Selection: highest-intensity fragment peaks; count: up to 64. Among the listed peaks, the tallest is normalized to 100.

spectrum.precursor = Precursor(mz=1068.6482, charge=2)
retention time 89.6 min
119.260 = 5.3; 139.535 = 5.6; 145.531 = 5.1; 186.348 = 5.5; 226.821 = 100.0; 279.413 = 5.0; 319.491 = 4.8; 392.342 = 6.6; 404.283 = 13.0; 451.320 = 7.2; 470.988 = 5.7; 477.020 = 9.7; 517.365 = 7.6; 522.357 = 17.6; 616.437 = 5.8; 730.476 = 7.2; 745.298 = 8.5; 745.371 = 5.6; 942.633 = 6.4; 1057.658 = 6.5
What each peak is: 522.36 is y2 | 404.28 is b1 | 517.37 is b2 | 730.48 is b4 | 451.32 is y1 | 1057.66 is b7 | 942.63 is b6 | 616.44 is b3
Rank 1: (+304.21)-VLVNLVDNSVSAVAK(+304.21) (0.60); or (+304.21)-VIVNLVDNSVSAVAK(+304.21) (0.35)
Measured neutral mass: 2135.282 Da

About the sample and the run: Sampled organism(s): Bdellovibrio bacteriovorus HD100. Sample conditions: strain: HD100 and K-12 MG1655; material: cell pellet; genotype: wild type; medium: Ca/HEPES buffer. Protease for the digest: trypsin. Spectra from Orbitrap Fusion Lumos.